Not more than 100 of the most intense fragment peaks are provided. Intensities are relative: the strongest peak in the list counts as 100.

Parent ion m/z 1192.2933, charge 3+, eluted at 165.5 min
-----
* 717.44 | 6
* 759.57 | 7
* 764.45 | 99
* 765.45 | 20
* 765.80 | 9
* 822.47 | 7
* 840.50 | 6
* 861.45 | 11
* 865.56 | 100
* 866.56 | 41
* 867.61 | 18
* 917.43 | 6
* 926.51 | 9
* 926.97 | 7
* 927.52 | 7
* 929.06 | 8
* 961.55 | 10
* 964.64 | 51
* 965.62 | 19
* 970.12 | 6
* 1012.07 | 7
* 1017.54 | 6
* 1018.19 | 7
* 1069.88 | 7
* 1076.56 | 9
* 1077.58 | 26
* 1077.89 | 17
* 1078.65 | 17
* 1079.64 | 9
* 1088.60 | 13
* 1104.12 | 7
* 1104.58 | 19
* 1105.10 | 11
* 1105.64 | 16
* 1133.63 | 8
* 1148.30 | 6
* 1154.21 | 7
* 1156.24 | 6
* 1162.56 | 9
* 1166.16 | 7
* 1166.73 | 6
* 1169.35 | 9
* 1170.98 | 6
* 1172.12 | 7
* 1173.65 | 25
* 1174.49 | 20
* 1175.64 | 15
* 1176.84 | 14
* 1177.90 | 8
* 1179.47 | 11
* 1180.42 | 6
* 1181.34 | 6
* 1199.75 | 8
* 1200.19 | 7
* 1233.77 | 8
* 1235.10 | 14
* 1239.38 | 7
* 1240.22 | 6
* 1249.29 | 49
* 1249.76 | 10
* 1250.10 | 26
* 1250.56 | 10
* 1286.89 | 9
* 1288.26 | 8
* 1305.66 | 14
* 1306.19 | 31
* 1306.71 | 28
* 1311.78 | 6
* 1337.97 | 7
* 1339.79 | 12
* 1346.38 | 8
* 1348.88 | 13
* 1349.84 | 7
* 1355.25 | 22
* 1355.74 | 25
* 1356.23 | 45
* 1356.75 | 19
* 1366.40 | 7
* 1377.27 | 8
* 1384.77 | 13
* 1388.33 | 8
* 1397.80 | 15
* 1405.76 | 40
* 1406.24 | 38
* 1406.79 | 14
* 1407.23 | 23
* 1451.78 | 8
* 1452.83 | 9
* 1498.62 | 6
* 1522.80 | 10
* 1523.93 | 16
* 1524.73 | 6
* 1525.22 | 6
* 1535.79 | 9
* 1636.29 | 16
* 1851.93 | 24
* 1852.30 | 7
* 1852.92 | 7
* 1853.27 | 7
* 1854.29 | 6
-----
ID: [iTRAQ8plex]-ILGQEGDASYLASEISTWDGVIVTPSEK[iTRAQ8plex] selected as M+1, probability 90%
Modifications: an iTRAQ 8-plex tag on the N-terminus and an iTRAQ 8-plex tag on K28
Explained intensity: 44%
Backbone bonds with an ion: 13 of 27
Taxon: Rattus norvegicus
Order taken from the database: I1-D7, S9-L11, S13-I15, T17-W18, P25-K28
Ions assigned:
- y4, 764.45
- y4 M+1, 765.45
- y5, 865.56
- y5 M+1, 866.56
- b15++, 926.51
- y6, 964.64
- y6 M+1, 965.62
- b16++, 970.12
- b7, 1017.54
- y7, 1077.58
- b8, 1088.60
- b18-H2O++, 1104.58
- b20++, 1199.75
- y9, 1233.77
- b21++, 1249.29
- b22++, 1305.66
- b23-H2O++, 1346.38
- y10, 1348.88
- y10 M+1, 1349.84
- b23++, 1355.25
- y23-H2O++, 1356.23
- b24++, 1405.76
- b11, 1451.78
- b12, 1522.80
- b15, 1851.93

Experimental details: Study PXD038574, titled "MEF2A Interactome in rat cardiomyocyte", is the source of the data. Sample organism: Rattus norvegicus. Sample conditions: strain: Sprague Dawley; material: primary neonatal cardiomyocytes; treatment: anti-Flag immunoprecipitation; medium: DMEM/F12 with 10% fetal bovine serum; mixed conditions: 3 Flag-MEF2A transfected and 3 non-transfected control IPs. The proteins had been digested by trypsin. Instrument and fragmentation method: Orbitrap Fusion, CID. Fragment m/z values are accurate only to about 0.5.